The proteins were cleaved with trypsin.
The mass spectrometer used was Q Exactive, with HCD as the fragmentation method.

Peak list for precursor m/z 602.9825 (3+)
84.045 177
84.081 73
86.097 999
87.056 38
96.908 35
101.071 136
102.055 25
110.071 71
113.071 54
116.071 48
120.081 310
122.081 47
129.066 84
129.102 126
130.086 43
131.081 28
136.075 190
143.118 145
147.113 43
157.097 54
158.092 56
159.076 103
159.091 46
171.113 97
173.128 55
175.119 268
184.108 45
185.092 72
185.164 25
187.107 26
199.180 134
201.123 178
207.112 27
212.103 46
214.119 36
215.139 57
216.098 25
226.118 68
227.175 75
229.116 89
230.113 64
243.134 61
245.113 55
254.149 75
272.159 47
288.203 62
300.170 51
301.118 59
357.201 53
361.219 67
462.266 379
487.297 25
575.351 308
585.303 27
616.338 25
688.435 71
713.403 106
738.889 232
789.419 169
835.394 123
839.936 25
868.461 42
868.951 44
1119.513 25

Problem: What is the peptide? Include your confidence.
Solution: {"AGTTGERPFSDIITSVR": "99%"}

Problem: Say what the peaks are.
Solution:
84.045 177 immonium E-H2O
84.081 73 none
86.097 999 immonium L/I
87.056 38 none
96.908 35 none
101.071 136 a2
102.055 25 immonium E
110.071 71 none
113.071 54 none
116.071 48 none
120.081 310 immonium F
122.081 47 none
129.066 84 b2
129.102 126 none
130.086 43 none
131.081 28 int. GT-CO
136.075 190 none
143.118 145 none
147.113 43 none
157.097 54 none
158.092 56 y1-NH3
159.076 103 int. GT
159.091 46 none
171.113 97 none
173.128 55 none
175.119 268 y1
184.108 45 none
185.092 72 none
185.164 25 none
187.107 26 int. SV
199.180 134 int. II-CO
201.123 178 int. DI-CO
207.112 27 none
212.103 46 b3-H2O
214.119 36 none
215.139 57 int. IT
216.098 25 none
226.118 68 none
227.175 75 int. II
229.116 89 int. DI
230.113 64 b3
243.134 61 none
245.113 55 none
254.149 75 none
272.159 47 none
288.203 62 none
300.170 51 none
301.118 59 none
357.201 53 none
361.219 67 y3
462.266 379 y4
487.297 25 none
575.351 308 y5
585.303 27 none
616.338 25 none
688.435 71 y6
713.403 106 none
738.889 232 y13 2+
789.419 169 y14 2+
835.394 123 none
839.936 25 y15 2+
868.461 42 none
868.951 44 none
1119.513 25 b11

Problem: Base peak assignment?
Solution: The peak at m/z 86.097 is the ion immonium L/I, which here means the immonium ion of leucine or isoleucine.

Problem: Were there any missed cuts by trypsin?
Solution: Missed sites: 0.

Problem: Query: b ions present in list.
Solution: b2, b3 and b11.

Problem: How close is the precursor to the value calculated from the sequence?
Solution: Calculation gives m/z 602.9830, hence an error of -0.8 ppm.